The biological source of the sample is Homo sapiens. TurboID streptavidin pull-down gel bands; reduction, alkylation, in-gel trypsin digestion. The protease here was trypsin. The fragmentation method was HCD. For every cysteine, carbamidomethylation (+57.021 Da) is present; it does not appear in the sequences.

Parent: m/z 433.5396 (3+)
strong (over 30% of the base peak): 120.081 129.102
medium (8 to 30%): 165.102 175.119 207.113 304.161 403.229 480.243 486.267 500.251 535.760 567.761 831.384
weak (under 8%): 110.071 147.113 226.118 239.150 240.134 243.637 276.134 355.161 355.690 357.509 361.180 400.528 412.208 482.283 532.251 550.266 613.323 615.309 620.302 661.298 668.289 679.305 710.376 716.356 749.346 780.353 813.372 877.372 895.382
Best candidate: FQKDTEM[+15.9949]VER, probability 0.99
Modified residues: oxidation on M7; Calculated monoisotopic mass: 1297.5973 Da; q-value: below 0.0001; Species: Homo sapiens; Neutral mass: 1297.597 Da; Residues the ladder does not order: F1-Q2
Fragment matches: imm F at 120.081, y1 at 175.119, y3 at 403.229, y4-CH4SO at 486.267, y2 at 304.161, y7-CH4SO at 831.384, y9-NH3²⁺ at 567.761, y4-H2O at 532.251, y7 at 895.382, y4 at 550.266, y6-CH4SO at 716.356, precursor-CH4SO³⁺ at 412.208, b2 at 276.134, y6 at 780.353, y5-CH4SO at 615.309, y5 at 679.305, y7-H2O at 877.372, b6 at 749.346, y5-H2O at 661.298, b5 at 620.302